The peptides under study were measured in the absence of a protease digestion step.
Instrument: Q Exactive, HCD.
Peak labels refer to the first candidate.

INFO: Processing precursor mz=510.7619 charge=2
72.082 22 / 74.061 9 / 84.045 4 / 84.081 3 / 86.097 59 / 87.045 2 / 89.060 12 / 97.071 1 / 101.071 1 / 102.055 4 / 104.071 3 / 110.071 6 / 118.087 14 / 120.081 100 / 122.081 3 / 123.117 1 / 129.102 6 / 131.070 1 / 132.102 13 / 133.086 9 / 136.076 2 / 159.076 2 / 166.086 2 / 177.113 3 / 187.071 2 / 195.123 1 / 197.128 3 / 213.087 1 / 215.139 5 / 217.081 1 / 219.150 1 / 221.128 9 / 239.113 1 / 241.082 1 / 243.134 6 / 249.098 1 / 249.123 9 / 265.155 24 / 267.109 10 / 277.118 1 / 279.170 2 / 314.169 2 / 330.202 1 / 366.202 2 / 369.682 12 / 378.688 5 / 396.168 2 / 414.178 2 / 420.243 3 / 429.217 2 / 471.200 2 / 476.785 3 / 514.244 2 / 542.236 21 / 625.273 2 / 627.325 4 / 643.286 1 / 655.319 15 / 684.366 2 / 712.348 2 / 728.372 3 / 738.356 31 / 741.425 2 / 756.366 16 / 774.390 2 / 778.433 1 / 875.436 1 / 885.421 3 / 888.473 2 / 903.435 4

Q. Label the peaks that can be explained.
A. 72.082 is immonium V, 74.061 is immonium T, 84.045 is immonium E-H2O, 86.097 is immonium L/I, 102.055 is immonium E, 110.071 is immonium H, 118.087 is y1, 120.081 is immonium F, 197.128 is int. IT-H2O, 215.139 is int. IT, 221.128 is int. TF-CO, 239.113 is a2, 249.098 is b2-H2O, 249.123 is int. TF, 265.155 is y2, 267.109 is b2, 277.118 is int. EF, 366.202 is y3, 369.682 is b7-H2O++, 378.688 is b7++, 396.168 is b3-H2O, 414.178 is b3, 471.200 is b4, 514.244 is a5, 542.236 is b5, 627.325 is a6, 655.319 is b6, 728.372 is a7, 738.356 is b7-H2O, 756.366 is b7, 875.436 is a8, 885.421 is b8-H2O, 903.435 is b8

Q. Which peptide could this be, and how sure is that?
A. HEFGAITFV
Estimated probability: 0.99

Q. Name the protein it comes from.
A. 5-aminolevulinate synthase, non-specific, mitochondrial (ALAS1, P13196), residues 402 to 410.